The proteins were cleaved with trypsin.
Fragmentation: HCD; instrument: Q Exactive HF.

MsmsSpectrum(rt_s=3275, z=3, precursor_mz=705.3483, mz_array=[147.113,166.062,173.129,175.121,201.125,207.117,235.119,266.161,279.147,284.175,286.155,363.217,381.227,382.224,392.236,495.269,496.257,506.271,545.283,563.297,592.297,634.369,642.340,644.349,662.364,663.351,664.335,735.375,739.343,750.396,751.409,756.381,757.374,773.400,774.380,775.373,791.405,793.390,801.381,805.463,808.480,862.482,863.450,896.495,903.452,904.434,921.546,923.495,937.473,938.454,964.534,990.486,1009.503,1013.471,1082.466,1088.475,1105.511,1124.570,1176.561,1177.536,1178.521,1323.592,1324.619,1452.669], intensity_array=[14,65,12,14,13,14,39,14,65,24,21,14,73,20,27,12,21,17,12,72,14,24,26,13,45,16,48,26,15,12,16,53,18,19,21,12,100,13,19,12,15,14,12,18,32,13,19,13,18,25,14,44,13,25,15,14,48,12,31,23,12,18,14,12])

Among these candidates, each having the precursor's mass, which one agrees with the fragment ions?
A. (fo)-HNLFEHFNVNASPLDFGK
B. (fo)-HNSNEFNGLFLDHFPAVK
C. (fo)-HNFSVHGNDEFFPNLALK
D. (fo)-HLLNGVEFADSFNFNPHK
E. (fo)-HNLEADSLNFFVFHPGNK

It's D: (fo)-HLLNGVEFADSFNFNPHK.

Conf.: 0.90
Peak identities: 147.11: y1 +K, 284.18: y2 +H, 381.23: y3 +P, 495.27: y4 +N, 642.34: y5 +F, 756.38: y6 +N, 903.45: y7 +F, 990.49: y8 +S, 1105.51: y9 +D, 1176.56: y10 +A, 1452.67: y12 +EF, 166.06: b1 +(fo)-H, 279.15: b2 +L, 392.24: b3 +L, 506.27: b4 +N, 563.30: b5 +G, 662.36: b6 +V, 791.41: b7 +E, 1009.50: b9 +FA, 266.16: y2-H2O, 363.22: y3-H2O, 1088.48: y9-NH3, 545.28: b5-H2O, 644.35: b6-H2O, 773.40: b7-H2O, 774.38: b7-NH3, 496.26: b9-H2O^2+, 801.38: b14-H2O^2+, 634.37: a6, 235.12: int(PH)